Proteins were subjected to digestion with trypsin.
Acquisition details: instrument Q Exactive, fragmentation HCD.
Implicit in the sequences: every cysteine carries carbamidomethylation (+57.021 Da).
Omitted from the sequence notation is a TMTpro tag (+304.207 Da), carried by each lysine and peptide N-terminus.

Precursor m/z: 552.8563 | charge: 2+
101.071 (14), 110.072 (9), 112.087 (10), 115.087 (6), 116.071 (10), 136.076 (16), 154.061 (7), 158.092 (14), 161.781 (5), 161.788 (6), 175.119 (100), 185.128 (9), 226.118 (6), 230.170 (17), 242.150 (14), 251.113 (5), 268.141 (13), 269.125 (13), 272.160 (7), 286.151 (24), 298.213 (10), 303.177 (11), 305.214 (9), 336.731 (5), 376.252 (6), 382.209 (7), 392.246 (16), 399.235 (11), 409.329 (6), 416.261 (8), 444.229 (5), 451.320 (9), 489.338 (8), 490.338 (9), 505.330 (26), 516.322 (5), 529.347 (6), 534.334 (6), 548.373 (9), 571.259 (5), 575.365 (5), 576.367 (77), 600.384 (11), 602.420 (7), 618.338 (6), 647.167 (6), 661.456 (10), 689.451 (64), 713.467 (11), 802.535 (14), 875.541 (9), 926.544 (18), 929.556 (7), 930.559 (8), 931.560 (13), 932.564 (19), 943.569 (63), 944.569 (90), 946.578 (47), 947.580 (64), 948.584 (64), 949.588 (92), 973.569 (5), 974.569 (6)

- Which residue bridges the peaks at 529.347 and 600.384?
  The gap equals 71.037 and corresponds to alanine (A), which has a residue mass of 71.037.

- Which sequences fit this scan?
  SLALLQR
Confidence: confident, 99%

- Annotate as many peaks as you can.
  y1 at 175.12 | b3 at 576.37 | b4 at 689.45 | b2 at 505.33 | y2-NH3 at 286.15 | b1 at 392.25 | y1-NH3 at 158.09 | b5 at 802.54 | imm. Q at 101.07 | y3-NH3 at 399.24 | y5 at 600.38 | y6 at 713.47 | y2 at 303.18 | a4 at 661.46 | imm. R-NH3 at 112.09 | int. LAL at 298.21 | tag ion at 305.21 | a3 at 548.37 | y3 at 416.26 | y4 at 529.35

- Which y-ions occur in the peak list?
  y1, y2, y3, y4, y5 and y6.

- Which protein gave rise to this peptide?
  Vacuolar protein sorting-associated protein 29 (VPS29, Q9UBQ0), residues 98 to 104.

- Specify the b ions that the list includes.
  b1, b2, b3, b4 and b5.

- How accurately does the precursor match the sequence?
  The m/z calculates to 552.8566, so the error is -0.6 ppm.